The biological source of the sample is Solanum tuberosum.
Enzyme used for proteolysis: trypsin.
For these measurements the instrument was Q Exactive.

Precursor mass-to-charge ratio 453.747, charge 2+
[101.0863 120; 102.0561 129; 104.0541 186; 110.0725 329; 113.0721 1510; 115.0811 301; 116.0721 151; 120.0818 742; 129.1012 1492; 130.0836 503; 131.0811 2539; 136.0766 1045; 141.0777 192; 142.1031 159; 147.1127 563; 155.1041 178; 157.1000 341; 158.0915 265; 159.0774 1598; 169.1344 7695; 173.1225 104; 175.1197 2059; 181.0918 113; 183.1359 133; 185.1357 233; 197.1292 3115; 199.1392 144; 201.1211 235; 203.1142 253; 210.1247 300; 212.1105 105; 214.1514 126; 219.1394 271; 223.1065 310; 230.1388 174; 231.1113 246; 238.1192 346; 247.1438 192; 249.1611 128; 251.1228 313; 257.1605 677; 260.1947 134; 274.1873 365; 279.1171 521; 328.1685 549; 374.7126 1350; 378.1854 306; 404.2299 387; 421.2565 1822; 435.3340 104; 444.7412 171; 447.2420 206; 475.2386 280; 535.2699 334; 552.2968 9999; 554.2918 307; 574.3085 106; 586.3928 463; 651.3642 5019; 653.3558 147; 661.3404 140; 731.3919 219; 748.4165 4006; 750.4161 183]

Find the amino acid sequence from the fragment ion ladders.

From precursor m/z 453.747 and charge 2+, the neutral mass comes to 905.479 Da.

Beginning at water plus a proton (19.018), read the y ions from the C-terminus:
y1 175.1197: +156.1019 = R
y2 274.1873: +99.0676 = V
y3 421.2565: +147.0692 = F
y4 552.2968: +131.0403 = M
y5 651.3642: +99.0674 = V
y6 748.4165: +97.0523 = P
End of the y ladder to MH+: 158.07 = tentatively A + S, or G + T, order unknown

So far the sequence reads <158.07>PVMFVR, with masses in place of the unread parts.

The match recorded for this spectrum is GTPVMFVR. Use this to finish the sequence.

- GT: calculated 158.069, observed 158.07
Total: 905.479 Da calculated, 905.479 Da from the precursor.

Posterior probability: 99%
Peak labels:
552.2968: y4
169.1344: int(PV-CO)
651.3642: y5
748.4165: y6
197.1292: int(PV)
131.0811: a2
175.1197: y1
421.2565: y3
159.0774: b2
374.7126: y6²⁺
120.0818: immonium F
257.1605: y2-NH3
328.1685: int(PVM)
279.1171: int(MF)
404.2299: y3-NH3
274.1873: y2
238.1192: b3-H2O
535.2699: y4-NH3
251.1228: int(MF-CO)
378.1854: int(VMF)
475.2386: int(PVMF)
158.0915: y1-NH3
731.3919: y6-NH3
247.1438: int(FV)
104.0541: immonium M
444.7412: precursor-H2O²⁺
574.3085: int(PVMFV)